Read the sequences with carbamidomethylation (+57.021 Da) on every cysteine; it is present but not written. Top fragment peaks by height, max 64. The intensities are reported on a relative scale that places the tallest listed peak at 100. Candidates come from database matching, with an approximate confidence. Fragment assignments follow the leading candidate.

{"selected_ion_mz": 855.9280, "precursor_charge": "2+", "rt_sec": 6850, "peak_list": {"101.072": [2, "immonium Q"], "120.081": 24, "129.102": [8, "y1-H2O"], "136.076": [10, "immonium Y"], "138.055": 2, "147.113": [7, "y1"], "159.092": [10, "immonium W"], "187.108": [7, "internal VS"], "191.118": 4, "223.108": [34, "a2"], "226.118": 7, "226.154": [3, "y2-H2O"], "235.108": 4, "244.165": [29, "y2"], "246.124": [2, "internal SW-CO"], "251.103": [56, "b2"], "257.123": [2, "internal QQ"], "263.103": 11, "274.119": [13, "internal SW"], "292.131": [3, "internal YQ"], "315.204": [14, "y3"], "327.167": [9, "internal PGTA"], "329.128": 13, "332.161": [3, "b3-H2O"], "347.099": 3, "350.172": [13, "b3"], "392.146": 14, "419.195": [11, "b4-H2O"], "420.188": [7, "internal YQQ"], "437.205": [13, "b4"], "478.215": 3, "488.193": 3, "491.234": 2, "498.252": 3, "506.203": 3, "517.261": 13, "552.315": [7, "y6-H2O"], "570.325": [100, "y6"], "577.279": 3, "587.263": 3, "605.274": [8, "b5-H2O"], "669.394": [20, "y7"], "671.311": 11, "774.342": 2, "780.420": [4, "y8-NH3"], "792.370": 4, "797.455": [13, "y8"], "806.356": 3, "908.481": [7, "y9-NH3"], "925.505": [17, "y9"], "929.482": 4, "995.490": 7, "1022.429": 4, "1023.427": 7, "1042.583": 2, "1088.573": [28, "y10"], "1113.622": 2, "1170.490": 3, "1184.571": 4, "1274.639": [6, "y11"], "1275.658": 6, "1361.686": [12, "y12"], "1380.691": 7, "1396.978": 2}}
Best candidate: SYVSWYQQVPGTAPK, 0.99
Mods: none | Formula: C80H115N19O23 | Monoisotopic mass: 1709.8413 Da | Matched intensity: 73% | Backbone bonds with an ion: 11 of 14 | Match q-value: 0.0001 | Precursor neutral mass: 1709.841 Da

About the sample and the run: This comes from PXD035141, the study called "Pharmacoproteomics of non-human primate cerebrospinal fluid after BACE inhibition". The sample was sourced from Macaca mulatta. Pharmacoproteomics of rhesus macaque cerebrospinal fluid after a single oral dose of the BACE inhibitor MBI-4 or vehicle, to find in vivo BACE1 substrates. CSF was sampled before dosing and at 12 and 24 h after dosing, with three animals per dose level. Sample conditions: material: cerebrospinal fluid. Proteolytic enzyme: trypsin. How were the spectra acquired? On Q Exactive, using HCD.